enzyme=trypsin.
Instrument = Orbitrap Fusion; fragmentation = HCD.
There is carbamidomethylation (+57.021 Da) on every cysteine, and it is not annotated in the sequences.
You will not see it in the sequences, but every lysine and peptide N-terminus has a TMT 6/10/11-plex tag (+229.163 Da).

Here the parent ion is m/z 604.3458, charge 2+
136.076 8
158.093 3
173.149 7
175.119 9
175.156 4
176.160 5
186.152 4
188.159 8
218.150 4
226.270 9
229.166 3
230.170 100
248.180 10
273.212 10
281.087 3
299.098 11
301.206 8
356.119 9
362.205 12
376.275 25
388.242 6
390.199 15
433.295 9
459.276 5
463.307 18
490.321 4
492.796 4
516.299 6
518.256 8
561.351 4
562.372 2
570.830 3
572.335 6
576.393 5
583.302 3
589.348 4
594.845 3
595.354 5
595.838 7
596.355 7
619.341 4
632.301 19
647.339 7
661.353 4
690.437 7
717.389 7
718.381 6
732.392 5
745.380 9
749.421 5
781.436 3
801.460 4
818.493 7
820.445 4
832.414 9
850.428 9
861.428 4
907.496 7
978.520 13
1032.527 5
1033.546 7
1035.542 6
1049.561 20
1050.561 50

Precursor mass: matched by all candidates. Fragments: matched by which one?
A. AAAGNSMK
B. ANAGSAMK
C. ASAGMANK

C
Count of matched b and y ions: 4 for A, 4 for B and 13 for C.

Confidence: 0.99
Ion assignments: intact tag 230.17; a1 273.21; b1 301.21; y1 376.28; b2 388.24; b3 459.28; y2 490.32; b4 516.30; y3 561.35; p-H2O 2+ 595.35; p-NH3 2+ 595.84; a5 619.34; b5 647.34; b6 718.38; y5-NH3 732.39; y5 749.42; y6 820.45; b7 832.41; y7 907.50